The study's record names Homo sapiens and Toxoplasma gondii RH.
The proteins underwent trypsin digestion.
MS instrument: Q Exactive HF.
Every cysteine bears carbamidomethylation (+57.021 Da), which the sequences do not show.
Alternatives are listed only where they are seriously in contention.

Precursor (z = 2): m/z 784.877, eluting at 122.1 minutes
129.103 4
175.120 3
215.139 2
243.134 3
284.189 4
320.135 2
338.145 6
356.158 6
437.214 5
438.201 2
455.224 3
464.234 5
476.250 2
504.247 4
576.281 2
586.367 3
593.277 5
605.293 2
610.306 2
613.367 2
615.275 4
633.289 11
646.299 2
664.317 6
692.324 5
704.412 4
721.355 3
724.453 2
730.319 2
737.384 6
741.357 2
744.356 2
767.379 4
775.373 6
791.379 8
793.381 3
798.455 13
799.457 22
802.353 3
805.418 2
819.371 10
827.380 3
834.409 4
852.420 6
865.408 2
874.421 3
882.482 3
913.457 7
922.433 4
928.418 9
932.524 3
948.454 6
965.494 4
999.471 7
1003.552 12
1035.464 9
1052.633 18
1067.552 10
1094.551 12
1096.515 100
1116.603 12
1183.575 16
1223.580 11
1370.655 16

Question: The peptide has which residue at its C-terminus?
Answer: Lysine, symbol K.

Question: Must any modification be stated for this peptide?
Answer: No, none to report.

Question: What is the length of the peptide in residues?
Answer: A total of 14 residues.

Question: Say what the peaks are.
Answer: 464.234 -> y3, 593.277 -> y4, 664.317 -> y5, 827.380 -> y6, 928.418 -> y7, 999.471 -> y8, 1096.515 -> y9, 129.103 -> y1-H2O, 646.299 -> y5-H2O, 356.158 -> b4-H2O, 455.224 -> b5-H2O, 504.247 -> int PATYA, 633.289 -> int PATYAE

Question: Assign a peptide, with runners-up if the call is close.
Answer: GNTTVPATYAEWMK, 99%

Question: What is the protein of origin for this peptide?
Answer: p97 protein (BN1205_055600, B9QIN9, Toxoplasma gondii), residues 460 to 473.